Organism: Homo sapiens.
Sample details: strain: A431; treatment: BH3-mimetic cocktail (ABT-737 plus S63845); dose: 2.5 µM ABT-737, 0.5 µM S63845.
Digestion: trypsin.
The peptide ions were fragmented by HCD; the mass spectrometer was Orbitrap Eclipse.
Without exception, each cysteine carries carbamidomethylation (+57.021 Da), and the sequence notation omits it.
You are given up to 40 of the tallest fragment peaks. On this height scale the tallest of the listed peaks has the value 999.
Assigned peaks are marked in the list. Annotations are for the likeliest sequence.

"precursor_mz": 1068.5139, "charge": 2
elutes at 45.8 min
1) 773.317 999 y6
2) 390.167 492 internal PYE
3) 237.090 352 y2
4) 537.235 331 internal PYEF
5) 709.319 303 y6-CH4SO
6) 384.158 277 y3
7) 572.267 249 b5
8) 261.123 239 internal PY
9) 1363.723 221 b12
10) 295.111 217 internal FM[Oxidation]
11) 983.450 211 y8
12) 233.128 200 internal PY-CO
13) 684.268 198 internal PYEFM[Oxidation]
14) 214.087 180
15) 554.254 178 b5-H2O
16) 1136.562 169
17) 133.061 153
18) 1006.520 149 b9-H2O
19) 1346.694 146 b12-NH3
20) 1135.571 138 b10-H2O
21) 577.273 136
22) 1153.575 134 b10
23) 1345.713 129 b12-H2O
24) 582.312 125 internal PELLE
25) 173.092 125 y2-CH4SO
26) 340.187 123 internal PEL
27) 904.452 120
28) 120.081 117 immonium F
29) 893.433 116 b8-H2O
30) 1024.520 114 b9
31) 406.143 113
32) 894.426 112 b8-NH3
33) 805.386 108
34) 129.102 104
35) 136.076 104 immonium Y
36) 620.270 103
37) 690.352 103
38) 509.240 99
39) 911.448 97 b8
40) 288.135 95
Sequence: TNGK[Acetyl]EPELLEPIPYEFM[Oxidation]A (0.20) or [Acetyl]-TNGKEPELLEPIPYEFM[Oxidation]A (0.10)